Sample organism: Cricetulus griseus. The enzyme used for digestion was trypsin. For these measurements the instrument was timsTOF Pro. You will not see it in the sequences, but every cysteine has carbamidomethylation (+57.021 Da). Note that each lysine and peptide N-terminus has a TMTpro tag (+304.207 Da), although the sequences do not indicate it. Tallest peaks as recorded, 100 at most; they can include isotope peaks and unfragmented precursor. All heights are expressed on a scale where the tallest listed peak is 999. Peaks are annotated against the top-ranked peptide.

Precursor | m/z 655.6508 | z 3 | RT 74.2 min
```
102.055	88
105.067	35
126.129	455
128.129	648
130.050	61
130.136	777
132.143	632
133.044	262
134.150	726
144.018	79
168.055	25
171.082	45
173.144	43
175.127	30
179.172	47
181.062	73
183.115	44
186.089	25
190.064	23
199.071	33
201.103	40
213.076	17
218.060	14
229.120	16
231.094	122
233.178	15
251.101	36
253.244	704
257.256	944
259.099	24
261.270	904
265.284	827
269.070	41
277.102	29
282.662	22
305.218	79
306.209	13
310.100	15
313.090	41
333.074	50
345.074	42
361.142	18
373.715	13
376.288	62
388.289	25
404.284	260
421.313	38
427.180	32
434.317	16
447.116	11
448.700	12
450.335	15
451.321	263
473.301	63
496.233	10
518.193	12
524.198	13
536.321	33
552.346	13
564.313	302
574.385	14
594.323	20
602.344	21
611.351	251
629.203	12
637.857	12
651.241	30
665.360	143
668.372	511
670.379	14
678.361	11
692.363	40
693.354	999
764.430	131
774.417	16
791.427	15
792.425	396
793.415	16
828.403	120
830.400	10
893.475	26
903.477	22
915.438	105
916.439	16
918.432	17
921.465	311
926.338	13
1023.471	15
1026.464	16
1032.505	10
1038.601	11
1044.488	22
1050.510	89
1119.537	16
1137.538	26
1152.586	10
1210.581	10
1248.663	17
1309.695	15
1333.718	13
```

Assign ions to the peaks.
102.06 immonium E, 126.13 reporter, 128.13 reporter, 130.14 reporter, 132.14 reporter, 133.04 immonium C(cam), 134.15 reporter, 190.06 internal CG-CO, 218.06 internal CG, 229.12 internal EV, 376.29 a1, 404.28 b1, 451.32 y1, 518.19 internal CEVE, 536.32 a2, 564.31 b2, 594.32 y2-NH3, 611.35 y2, 665.36 a3, 668.37 y3, 693.35 b3, 764.43 a4, 774.42 b4-H2O, 792.43 b4, 828.40 y4, 893.48 a5, 915.44 y5, 916.44 y5 iso1, 921.47 b5, 1026.46 y6-H2O, 1032.51 b6-H2O, 1044.49 y6, 1050.51 b6, 1119.54 b7-H2O, 1137.54 b7

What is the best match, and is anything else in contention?
VCEVEESCGCK (firm)

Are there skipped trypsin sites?
No, none.